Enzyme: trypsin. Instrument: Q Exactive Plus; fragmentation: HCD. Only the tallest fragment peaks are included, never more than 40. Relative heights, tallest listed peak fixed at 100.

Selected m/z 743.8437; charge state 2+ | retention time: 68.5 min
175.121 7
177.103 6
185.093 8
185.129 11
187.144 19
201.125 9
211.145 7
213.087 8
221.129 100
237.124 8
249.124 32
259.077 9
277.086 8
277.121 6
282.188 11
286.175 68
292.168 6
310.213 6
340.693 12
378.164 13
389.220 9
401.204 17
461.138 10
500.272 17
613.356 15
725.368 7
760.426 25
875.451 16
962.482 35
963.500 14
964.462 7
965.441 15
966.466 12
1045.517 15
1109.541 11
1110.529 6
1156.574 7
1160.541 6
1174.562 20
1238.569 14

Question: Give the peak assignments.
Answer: 185.129 (y1 +R(+10.01)), 286.175 (y2 +T), 401.204 (y3 +D), 500.272 (y4 +V), 613.356 (y5 +I), 760.426 (y6 +F), 875.451 (y7 +D), 962.482 (y8 +S), 1238.569 (y10 +EM(+15.99)), 249.124 (b2 +TF), 378.164 (b3 +E), 1045.517 (y9-CH4SO), 1174.562 (y10-CH4SO), 221.129 (a2), 259.077 (EM(+15.99)-H2O internal), 277.086 (EM(+15.99) internal), 277.121 (FE internal)

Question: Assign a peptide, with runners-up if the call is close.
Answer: TFEM(+15.99)SDFIVDTR(+10.01)
Match confidence: very high, 99%
Other contenders: none close

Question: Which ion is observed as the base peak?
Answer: m/z 221.129, ion a2, the first 2 residues (TF), charge 1+, minus CO.

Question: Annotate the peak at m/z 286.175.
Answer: It is y2 at m/z 286.175: the last 2 residues (TR), charge 1+.